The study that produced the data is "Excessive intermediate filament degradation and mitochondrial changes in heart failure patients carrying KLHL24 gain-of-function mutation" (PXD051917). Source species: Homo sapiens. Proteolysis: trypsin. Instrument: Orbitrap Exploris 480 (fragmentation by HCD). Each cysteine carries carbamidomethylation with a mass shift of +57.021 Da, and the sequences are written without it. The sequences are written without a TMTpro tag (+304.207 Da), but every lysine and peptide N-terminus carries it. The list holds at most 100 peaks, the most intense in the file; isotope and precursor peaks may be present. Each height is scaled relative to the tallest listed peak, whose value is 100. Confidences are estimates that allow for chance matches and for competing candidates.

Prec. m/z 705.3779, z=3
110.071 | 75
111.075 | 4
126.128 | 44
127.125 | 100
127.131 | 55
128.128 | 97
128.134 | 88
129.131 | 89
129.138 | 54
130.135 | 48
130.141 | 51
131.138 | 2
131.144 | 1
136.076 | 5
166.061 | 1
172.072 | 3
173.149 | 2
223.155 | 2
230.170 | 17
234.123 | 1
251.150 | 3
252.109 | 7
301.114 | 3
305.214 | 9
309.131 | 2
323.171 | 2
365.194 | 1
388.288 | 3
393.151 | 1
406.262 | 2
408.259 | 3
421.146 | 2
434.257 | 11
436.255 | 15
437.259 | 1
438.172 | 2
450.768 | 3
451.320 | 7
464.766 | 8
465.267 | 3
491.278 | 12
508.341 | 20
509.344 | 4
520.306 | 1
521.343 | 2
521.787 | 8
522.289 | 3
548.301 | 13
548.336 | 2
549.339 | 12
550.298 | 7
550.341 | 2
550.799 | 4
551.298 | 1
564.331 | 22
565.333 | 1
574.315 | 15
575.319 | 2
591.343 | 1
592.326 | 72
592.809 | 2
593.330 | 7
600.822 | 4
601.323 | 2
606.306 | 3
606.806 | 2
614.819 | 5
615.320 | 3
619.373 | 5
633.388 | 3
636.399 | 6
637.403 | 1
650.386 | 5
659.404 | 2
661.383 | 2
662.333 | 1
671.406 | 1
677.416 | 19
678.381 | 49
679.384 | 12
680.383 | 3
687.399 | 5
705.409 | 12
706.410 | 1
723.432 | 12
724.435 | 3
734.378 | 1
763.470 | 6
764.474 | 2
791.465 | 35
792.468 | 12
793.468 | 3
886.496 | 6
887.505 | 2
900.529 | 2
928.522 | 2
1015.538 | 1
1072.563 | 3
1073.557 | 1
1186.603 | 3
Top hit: MIELHNGEYSQGK
Posterior probability: 99%
Other candidates: nothing close
Molecular formula: C80[13C]14H150N20[15N]4O28S
Calculated monoisotopic mass: 2113.1123 Da
Precursor mass error: -0.2 ppm
Intensity explained: 81%
Bond coverage: 12 of 12
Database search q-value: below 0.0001
Source protein: Cathepsin L2 (CTSV, O60911)
Observed mass: 2113.112 Da
Residues the ladder does not order: none
Ion assignments: tag reporter at 127.13, tag reporter at 128.13, tag reporter at 129.13, tag reporter at 128.13, imm. H at 110.07, tag reporter at 127.13, tag reporter at 129.14, tag reporter at 130.14, b3 at 678.38, tag reporter at 130.14, tag reporter at 126.13, b4 at 791.47, y2 at 508.34, b1 at 436.26, b2 at 549.34, b4 M+1 at 792.47, b3 M+1 at 679.38, y4 at 723.43, tag ion at 305.21, b5^2 at 464.77, b6^2 at 521.79, y1 at 451.32, b7^2 at 550.30, int HN at 252.11, a4 at 763.47, y5 at 886.50, y3 at 636.40, imm. Y at 136.08, b8^2 at 614.82, a3 at 650.39, y3-NH3 at 619.37, b7^2 M+1 at 550.80, imm. H M+1 at 111.08, y2 M+1 at 509.34, b5^2 M+1 at 465.27, b8^2 M+1 at 615.32, b8-NH3^2 at 606.31, int LH at 251.15, y4 M+1 at 724.44, int NG at 172.07, y7 at 1072.56, b6^2 M+1 at 522.29, y8 at 1186.60, b4 M+2 at 793.47, int NGE at 301.11, a1 at 408.26, b3 M+2 at 680.38, b2 M+1 at 550.34, int LH-CO at 223.16, b8-NH3^2 M+1 at 606.81, b5 at 928.52, a5 at 900.53, int HNGE at 438.17, tag reporter at 131.14, y5 M+1 at 887.51, int HNG at 309.13, a2 at 521.34, a4 M+1 at 764.47, b7^2 M+2 at 551.30, y6 at 1015.54, y9^2 at 662.33, tag reporter at 131.14, y3 M+1 at 637.40, b1 M+1 at 437.26, int LHN at 365.19